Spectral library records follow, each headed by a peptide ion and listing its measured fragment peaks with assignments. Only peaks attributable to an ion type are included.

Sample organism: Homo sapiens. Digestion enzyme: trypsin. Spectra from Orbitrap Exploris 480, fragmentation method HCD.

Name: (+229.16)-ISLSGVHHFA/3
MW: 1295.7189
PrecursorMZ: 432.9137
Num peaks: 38
110.071 917 imm. H
120.081 692 imm. F
230.170 199 tag ion
237.122 69 y(2)
247.130 79 int. HH-CO
256.124 35 y(4)++
257.140 92 int. HF-CO
275.125 236 int. HH
285.135 142 int. HF
294.156 100 int. GVH
315.259 130 a(1)
334.167 21 y(6)++
343.254 389 b(1)
374.183 245 y(3)
381.187 78 int. SGVH
402.291 112 a(2)
412.275 186 b(2)-H2O
422.194 33 int. HHF
430.286 999 b(2)
431.215 56 int. GVHH
493.231 26 y(4)-H2O
511.240 91 y(4)
515.375 123 a(3)
525.360 49 b(3)-H2O
543.370 242 b(3)
602.407 19 a(4)
612.389 44 b(4)-H2O
630.402 113 b(4)
659.425 22 a(5)
667.332 37 y(6)
669.414 61 b(5)-H2O
687.423 251 b(5)
754.359 52 y(7)
758.496 91 a(6)
768.481 27 b(6)-H2O
786.492 216 b(6)
895.556 33 a(7)
923.550 83 b(7)
P(correct): 0.99

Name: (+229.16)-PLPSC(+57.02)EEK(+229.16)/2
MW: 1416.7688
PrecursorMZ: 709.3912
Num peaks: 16
230.170 999 tag ion
327.224 40 b(1)
376.275 250 y(1)
412.312 334 a(2)
440.307 446 b(2)
505.320 154 y(2)
603.205 31 int. PSC(+57.02)EE
634.357 41 y(3)
700.387 65 precursor-H2O++
784.416 25 b(5)
794.396 71 y(4)
881.428 86 y(5)
960.476 43 y(6)-H2O
978.478 761 y(6)
1042.499 43 b(7)
1091.563 68 y(7)
P(correct): 0.99

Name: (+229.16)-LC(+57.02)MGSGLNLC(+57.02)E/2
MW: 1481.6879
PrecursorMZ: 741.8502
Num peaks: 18
133.043 310 imm. C(cam)
148.061 66 y(1)
230.170 999 tag ion
290.081 241 y(2)-H2O
308.091 357 y(2)
315.261 83 a(1)
343.254 217 b(1)
503.279 272 b(2)
606.340 75 a(3)
634.323 127 b(3)
691.356 176 b(4)
778.373 174 b(5)
807.404 69 a(6)
835.398 686 b(6)
920.491 138 a(7)
948.485 256 b(7)
1034.533 87 a(8)
1062.530 462 b(8)
P(correct): 0.99

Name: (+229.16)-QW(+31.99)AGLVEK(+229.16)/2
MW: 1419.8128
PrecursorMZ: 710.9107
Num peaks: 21
230.170 999 tag ion
290.113 42 int. W(+31.99)A
330.233 216 a(1)
358.229 452 b(1)
376.274 354 y(1)
505.319 265 y(2)
558.284 59 b(2)-H2O
576.298 322 b(2)
604.390 201 y(3)
647.336 143 b(3)
701.907 73 precursor-H2O++
702.399 115 precursor-NH3++
704.356 168 b(4)
717.469 58 y(4)
774.496 206 y(5)
789.445 54 a(5)
817.446 181 b(5)
845.527 336 y(6)
916.507 114 b(6)
1045.573 125 y(7)-H2O
1063.596 119 y(7)
P(correct): 0.90

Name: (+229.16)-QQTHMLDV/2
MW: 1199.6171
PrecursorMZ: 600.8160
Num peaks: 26
110.071 999 imm. H
211.119 32 int. TH-CO
217.137 96 int. ML-CO
229.118 39 int. LD
230.170 198 tag ion
233.113 50 y(2)
239.114 20 int. TH
245.132 33 int. ML
269.106 29 int. HM
330.232 23 a(1)
353.695 136 b(4)-H2O++
358.228 90 b(1)
360.156 25 int. MLD
362.700 563 b(4)++
428.220 90 b(5)++
458.291 35 a(2)
484.764 22 b(6)++
486.287 230 b(2)
542.274 67 b(7)++
559.339 94 a(3)
569.325 176 b(3)-H2O
587.335 720 b(3)
696.398 116 a(4)
706.383 36 b(4)-H2O
724.393 282 b(4)
855.435 23 b(5)
P(correct): 0.99

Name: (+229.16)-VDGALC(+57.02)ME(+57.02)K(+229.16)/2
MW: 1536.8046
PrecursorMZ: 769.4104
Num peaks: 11
230.170 999 tag ion
301.242 104 a(1)
329.239 102 b(1)
376.275 164 y(1)
444.266 185 b(2)
501.287 77 b(3)
562.340 87 y(2)
572.324 107 b(4)
845.437 71 b(6)
976.481 72 b(7)
1094.560 64 y(7)
P(correct): 0.90